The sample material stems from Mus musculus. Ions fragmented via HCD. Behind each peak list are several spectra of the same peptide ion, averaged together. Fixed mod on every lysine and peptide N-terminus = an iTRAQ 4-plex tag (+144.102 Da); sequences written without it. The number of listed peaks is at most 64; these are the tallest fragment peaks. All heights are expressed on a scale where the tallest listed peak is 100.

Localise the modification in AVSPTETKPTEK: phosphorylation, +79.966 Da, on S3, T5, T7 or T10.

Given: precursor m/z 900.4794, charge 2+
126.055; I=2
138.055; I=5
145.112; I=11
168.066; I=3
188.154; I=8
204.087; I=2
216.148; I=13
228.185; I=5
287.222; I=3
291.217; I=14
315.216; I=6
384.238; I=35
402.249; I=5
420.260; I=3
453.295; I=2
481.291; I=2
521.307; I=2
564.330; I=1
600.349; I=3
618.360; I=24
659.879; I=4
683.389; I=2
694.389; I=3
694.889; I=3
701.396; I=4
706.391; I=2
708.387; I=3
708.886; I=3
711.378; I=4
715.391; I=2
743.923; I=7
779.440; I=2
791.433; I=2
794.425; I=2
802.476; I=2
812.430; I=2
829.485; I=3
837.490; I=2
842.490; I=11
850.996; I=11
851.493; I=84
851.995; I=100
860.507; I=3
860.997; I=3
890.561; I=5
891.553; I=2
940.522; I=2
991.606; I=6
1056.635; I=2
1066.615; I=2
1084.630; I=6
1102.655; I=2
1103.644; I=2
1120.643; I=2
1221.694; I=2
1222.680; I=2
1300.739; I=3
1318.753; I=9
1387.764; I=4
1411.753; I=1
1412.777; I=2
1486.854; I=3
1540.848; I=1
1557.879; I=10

The assignment to S3 agrees with y(9) 2+ at 659.879, y(8) at 1221.694 and y(9) at 1318.753, while the assignment to T5 does not. For y(9) 2+ at 659.879, y(6) at 991.606 and y(9) at 1318.753, S3 gives a match and placement on T7 gives none. Ion evidence (y(4) at 618.360, y(6) at 991.606 and y(9) at 1318.753) fits S3, not T10. The site is S3: AVS[Phospho]PTETKPTEK.

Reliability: high, 99%
Annotated peaks:
291.217  y(1)
420.260  y(2)
521.307  y(3)
618.360  y(4)
890.561  y(5)
991.606  y(6)
1120.643  y(7)
1221.694  y(8)
1318.753  y(9)
659.879  y(9) 2+
216.148  b(1)
315.216  b(2)
402.249  y(2)-H2O
600.349  y(4)-H2O
1300.739  y(9)-H2O
1387.764  y(10)-H3PO4
694.389  y(10)-H3PO4 2+
1486.854  y(11)-H3PO4
743.923  y(11)-H3PO4 2+
384.238  b(3)-H3PO4
481.291  b(4)-H3PO4
711.378  b(6)-H3PO4
812.430  b(7)-H3PO4
1084.630  b(8)-H3PO4
706.391  b(11)-H3PO4 2+
188.154  a(1)
287.222  a(2)
851.493  precursor-H3PO4 2+
701.396  int. PTETK
145.112  intact tag
694.889  y(10)-H3PO4 2+ iso1
851.995  precursor-H3PO4 2+ iso1
891.553  y(5) iso1
1222.680  y(8) iso1